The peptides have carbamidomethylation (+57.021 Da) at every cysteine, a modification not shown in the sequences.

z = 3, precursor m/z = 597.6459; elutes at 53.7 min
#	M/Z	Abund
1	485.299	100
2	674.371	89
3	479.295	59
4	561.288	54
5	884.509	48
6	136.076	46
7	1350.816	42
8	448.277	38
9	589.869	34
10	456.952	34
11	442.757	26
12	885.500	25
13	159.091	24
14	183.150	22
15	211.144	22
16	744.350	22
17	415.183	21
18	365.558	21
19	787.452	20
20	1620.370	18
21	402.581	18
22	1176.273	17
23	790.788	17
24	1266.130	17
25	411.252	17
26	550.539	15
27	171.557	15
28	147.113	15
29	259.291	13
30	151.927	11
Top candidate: VDWTIEYPIIGDELK
Reliability: fairly high, 90%
Alternative assignments: n/a
Modified residues: none
Chemical formula: C84H127N17O26
Bond coverage: 6 of 14
Neutral mass: 1789.916 Da
Order not fixed by the main ion series: V1-E6, G11-L14
Fragment ions: [(136.08, "immonium Y"), (147.11, "y1"), (159.09, "immonium W"), (415.18, "internal IGDE"), (442.76, "y8++"), (561.29, "y5"), (674.37, "y6"), (744.35, "b6"), (787.45, "y7"), (884.51, "y8")]

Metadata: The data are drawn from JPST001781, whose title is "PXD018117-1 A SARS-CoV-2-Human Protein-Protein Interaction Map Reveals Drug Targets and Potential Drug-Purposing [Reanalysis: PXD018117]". Digestion of the proteins employed trypsin. Instrument of acquisition: Q Exactive Plus.